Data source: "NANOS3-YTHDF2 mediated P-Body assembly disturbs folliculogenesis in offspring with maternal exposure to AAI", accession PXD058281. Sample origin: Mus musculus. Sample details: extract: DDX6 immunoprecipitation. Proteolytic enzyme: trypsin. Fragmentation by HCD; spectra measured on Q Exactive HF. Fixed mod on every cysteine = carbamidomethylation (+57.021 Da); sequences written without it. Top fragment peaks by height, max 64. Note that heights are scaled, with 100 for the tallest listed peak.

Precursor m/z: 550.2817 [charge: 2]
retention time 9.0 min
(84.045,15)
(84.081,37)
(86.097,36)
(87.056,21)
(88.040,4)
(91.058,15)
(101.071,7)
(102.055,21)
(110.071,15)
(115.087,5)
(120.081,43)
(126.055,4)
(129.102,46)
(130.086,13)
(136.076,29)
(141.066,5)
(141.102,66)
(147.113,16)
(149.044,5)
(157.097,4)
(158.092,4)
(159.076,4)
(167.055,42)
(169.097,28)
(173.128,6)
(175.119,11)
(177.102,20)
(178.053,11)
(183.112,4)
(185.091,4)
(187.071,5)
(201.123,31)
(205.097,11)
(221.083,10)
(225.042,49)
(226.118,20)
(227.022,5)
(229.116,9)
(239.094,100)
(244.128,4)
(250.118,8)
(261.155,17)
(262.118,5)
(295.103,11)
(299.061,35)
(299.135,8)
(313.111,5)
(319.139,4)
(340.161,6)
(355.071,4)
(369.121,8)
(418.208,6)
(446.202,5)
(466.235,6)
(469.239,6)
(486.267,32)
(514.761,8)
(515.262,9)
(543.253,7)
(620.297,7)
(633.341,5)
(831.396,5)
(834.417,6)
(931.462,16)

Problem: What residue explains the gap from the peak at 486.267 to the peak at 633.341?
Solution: The match is phenylalanine (F): gap 147.074, residue mass 147.068.

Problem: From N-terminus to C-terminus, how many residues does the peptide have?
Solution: The peptide is 10 residues long.

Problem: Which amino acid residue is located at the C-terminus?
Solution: Lysine [K].

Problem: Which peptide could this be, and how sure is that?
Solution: APPSNFPQNK
Est. probability: 0.99

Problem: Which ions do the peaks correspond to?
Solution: 147.11: y1; 261.16: y2; 486.27: y4; 633.34: y5; 834.42: y7; 931.46: y8; 466.24: y8++; 514.76: y9++; 169.10: b2; 129.10: y1-H2O; 130.09: y1-NH3; 244.13: y2-NH3; 469.24: y4-NH3; 141.10: a2; 299.14: int. PSN; 340.16: int. PQN; 446.20: int. PSNF; 543.25: int. PPSNF; 84.05: immonium Q-NH3; 84.08: immonium K-NH3; 87.06: immonium N; 101.07: immonium Q; 120.08: immonium F; 515.26: y9++ M+1

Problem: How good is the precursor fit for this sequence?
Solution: The calculated m/z equals 550.2802; accordingly, the error equals +2.8 ppm.

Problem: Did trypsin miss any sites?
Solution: None were missed.